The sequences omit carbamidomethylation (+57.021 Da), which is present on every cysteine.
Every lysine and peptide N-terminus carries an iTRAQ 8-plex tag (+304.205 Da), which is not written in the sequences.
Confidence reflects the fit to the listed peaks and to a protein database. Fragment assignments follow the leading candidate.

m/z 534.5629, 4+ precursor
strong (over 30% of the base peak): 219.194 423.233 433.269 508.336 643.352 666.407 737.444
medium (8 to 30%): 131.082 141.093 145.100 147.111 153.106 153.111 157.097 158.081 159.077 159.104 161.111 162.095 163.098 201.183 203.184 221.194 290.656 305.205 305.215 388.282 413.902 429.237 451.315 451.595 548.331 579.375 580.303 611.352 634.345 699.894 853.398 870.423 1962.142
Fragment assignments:
mz,ion
131.082,int GT-28
159.077,int GT
305.215,cleaved tag
433.269,b1
451.315,y1
508.336,y2
548.331,int DK
579.375,y3
580.303,b2
634.345,b6-18^2+
643.352,b6^2+
666.407,y4
699.894,b7^2+
737.444,y5
853.398,b5
Call: QM(ox)GTDKIASAGK - 0.99
Elemental formula: C70[13C]21H159N24[15N]3O28S
Calculated monoisotopic mass: 2134.2184 Da
Mass error: +1.9 ppm
Precursor neutral mass: 2134.222 Da

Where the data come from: The sample analysed here came from Phaeodactylum tricornutum. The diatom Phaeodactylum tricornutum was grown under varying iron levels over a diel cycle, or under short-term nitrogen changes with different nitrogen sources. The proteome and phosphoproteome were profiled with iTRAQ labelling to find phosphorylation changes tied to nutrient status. Experimental condition: material: cells; fraction: fraction 2. MS/MS acquired on LTQ Orbitrap Velos.